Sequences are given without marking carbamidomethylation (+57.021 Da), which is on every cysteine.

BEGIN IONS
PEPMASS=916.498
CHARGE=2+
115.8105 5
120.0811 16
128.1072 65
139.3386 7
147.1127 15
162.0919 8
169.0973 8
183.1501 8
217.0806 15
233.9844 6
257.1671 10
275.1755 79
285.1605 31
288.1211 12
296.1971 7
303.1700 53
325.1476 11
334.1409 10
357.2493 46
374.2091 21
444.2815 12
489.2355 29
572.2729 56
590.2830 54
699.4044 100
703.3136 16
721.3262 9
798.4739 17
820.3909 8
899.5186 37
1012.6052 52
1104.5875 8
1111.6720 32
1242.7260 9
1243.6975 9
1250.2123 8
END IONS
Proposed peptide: [+42.0106]-LFADTMVITVPASSPIK, highly likely
Elemental formula: C84H138N18O25S
Calculated monoisotopic mass: 1830.9801 Da
Share of listed intensity explained: 90%
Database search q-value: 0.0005
From protein: Probable extra-cytoplasmic solute receptor,putative component of transport system, tripartite tricarboxylate transport (TTT) family (H16_A3718, Q0K5E7)
Taxon: Cupriavidus necator
Measured neutral mass: 1830.981 Da
Residues the ladder does not order: L1-F2, P11-S13, P15-I16
Peak labels:
y1 147.1127
y3 357.2493
y4 444.2815
y7 699.4044
y8 798.4739
y9 899.5186
y10 1012.6052
y11 1111.6720
y12 1242.7260
b2 303.1700
b3 374.2091
b4 489.2355
b5 590.2830
b6 721.3262
b7 820.3909
b2-H2O 285.1605
b5-H2O 572.2729
b6-H2O 703.3136
a1 128.1072
a2 275.1755
PA internal 169.0973
DT internal 217.0806
ADT internal 288.1211
FAD internal 334.1409
Imm-F 120.0811

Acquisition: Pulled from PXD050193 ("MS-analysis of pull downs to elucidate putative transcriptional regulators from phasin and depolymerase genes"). The sample derives from Cupriavidus necator H16. Sample details: strain: Re2058/pCB113 (derived from H16); material: promoter pull-down eluate from crude protein extract; medium: mineral salts medium with canola oil and urea; treatment: promoter DNA pull-down. Cleavage enzyme: trypsin. Spectrometer: Q Exactive HF. Fragment m/z values are singly charged equivalents where a charge could be assigned, and as recorded otherwise.